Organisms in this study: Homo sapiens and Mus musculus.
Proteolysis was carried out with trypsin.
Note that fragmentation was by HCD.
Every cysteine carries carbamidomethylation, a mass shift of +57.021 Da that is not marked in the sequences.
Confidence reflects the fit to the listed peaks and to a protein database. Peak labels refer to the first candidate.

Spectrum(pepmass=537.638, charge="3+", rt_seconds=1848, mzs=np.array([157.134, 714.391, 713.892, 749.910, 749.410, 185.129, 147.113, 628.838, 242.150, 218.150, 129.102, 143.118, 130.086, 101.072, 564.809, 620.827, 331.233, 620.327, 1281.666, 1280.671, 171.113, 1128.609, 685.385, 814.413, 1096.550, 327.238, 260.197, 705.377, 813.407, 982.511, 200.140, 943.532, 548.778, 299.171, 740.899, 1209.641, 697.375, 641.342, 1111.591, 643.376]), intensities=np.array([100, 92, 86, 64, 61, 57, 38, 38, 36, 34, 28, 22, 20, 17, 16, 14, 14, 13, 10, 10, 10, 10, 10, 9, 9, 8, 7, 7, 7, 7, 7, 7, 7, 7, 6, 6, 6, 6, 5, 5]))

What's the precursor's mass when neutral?
That works out to 1609.892 Da: (m/z − 1.00728) × 3.

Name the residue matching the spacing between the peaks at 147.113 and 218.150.
The gap equals 71.037 and corresponds to alanine (A), which has a residue mass of 71.037.

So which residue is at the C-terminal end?
Lysine [K].

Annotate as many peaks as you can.
- 157.134: a2
- 714.391: y14^2 iso1
- 713.892: y14^2
- 749.910: y15^2 iso1
- 749.410: y15^2
- 185.129: b2
- 147.113: y1
- 628.838: y12^2
- 242.150: b3
- 218.150: y2
- 129.102: y1-H2O
- 143.118: GL-CO internal
- 130.086: y1-NH3
- 101.072: immonium Q
- 564.809: y11^2
- 620.827: y12-NH3^2 iso1
- 331.233: y3
- 620.327: y12-NH3^2
- 1281.666: b13 iso1
- 1280.671: b13
- 171.113: GL internal
- 1128.609: y11
- 685.385: y13^2
- 705.377: y14-NH3^2
- 200.140: y2-H2O
- 943.532: y9
- 299.171: GLQ internal
- 740.899: y15-NH3^2
- 697.375: b14^2
- 1111.591: y11-NH3
- 643.376: y6

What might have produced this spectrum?
1. LAGLQNAGRSPTNLAK	0.99

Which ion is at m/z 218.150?
The peak at m/z 218.150 belongs to y2, i.e. the last 2 residues (AK), charge 1+.

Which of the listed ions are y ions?
y1, y2, y3, y6, y9, y11, y12, y13, y14 and y15.

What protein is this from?
Gag-Pol polyprotein (gag-pro-pol, G4V4Z1, Mus musculus), residues 336 to 351 (not unique: other genes encoding it, 13).

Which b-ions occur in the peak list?
b2, b3, b13 and b14.